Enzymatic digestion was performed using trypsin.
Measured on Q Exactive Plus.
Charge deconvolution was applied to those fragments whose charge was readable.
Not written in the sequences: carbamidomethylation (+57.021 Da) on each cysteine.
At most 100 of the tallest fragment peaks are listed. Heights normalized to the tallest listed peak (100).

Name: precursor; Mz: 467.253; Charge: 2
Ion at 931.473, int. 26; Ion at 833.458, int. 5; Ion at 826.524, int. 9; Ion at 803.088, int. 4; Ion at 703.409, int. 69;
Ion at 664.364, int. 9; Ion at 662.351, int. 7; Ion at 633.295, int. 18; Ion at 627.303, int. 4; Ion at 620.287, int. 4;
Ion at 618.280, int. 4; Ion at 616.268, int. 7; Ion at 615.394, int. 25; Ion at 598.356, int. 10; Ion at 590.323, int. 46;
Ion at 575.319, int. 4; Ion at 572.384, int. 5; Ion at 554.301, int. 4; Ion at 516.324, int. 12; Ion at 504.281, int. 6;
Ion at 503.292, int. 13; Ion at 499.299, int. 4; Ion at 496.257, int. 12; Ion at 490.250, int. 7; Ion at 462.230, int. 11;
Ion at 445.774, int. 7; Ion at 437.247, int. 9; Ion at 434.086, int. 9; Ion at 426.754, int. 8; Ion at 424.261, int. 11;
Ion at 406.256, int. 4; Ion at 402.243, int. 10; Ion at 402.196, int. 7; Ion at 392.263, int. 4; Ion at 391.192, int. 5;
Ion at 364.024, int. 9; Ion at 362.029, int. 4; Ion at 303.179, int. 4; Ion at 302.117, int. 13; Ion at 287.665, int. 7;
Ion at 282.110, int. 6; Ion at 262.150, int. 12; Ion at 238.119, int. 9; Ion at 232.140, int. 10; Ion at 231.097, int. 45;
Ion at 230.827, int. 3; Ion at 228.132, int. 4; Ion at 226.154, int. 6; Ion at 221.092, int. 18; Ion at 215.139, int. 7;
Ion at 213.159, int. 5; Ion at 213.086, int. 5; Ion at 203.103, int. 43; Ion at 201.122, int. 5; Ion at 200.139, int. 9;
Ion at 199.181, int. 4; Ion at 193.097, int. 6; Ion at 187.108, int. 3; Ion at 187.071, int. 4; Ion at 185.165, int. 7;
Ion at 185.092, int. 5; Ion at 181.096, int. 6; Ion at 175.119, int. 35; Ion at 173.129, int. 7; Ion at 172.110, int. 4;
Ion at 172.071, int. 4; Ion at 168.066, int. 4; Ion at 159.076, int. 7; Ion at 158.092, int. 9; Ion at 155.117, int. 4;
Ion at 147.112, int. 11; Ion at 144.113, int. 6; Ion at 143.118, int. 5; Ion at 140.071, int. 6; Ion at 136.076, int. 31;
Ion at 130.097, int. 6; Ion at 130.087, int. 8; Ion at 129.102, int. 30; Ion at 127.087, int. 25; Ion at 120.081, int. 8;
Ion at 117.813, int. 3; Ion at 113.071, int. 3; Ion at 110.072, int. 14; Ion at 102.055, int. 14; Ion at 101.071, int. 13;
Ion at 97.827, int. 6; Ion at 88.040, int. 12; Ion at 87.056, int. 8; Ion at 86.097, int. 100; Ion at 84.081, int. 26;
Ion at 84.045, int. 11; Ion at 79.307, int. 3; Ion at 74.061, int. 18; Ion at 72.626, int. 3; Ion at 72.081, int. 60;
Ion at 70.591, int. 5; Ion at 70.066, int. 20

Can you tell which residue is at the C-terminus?
Residue: arginine (R).

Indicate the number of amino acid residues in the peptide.
Length: 8 residues.

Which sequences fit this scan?
TELSTVQR
Assignment confidence: 0.99
Other candidates: none found

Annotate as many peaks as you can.
86.097: imm. L/I
703.409: y(6)+
72.081: imm. V
590.323: y(5)+
231.097: b(2)+
203.103: a(2)+
175.119: y(1)+
74.061: a(1)+
102.055: imm. E
101.071: imm. Q
503.292: y(4)+
84.045: imm. E-H2O
402.243: y(3)+
158.092: y(1)-NH3+
213.086: b(2)-H2O+
303.179: y(2)+

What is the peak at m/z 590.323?
The peak at m/z 590.323 comes from y(5)+, that is, the last 5 residues (STVQR), charge 1+.

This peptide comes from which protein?
tRNA modification GTPase MnmE (mnmE, Q9HT07), residues 198 to 205.

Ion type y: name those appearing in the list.
y1, y2, y3, y4, y5 and y6.